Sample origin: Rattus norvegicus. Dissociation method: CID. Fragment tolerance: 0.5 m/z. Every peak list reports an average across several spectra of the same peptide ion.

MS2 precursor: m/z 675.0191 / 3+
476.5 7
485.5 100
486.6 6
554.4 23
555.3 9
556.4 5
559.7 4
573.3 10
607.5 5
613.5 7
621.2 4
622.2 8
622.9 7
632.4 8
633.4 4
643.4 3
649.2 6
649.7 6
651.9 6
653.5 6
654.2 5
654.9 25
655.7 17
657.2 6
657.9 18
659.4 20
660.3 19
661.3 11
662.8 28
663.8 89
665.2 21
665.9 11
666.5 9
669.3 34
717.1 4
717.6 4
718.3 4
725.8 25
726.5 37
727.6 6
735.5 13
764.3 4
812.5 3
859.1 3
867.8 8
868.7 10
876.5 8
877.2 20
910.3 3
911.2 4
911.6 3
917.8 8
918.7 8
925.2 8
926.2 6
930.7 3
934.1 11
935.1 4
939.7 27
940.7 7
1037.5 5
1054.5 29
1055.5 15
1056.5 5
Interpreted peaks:
- 554.4: y5
- 485.5: y9^2+
- 725.8: y14^2+
- 573.3: b6
- 1054.5: b11
- 622.2: b13^2+
- 735.5: b15^2+
- 812.5: b17^2+
- 669.3: p-18^3+
- 1055.5: b11 isotope
First choice: KGSGSRPASPESTARPGQPR, probable
Modifications: none | Intensity explained: 31% | Bond coverage: 5 of 19 | Protein match: Perilipin-1 (Plin1, P43884) | Position in protein: 432-451 | Organism: Rattus norvegicus | Residues the ladder does not order: K1-R6, P7-E11, S12-T13, A14-R15, P16-G17, Q18-R20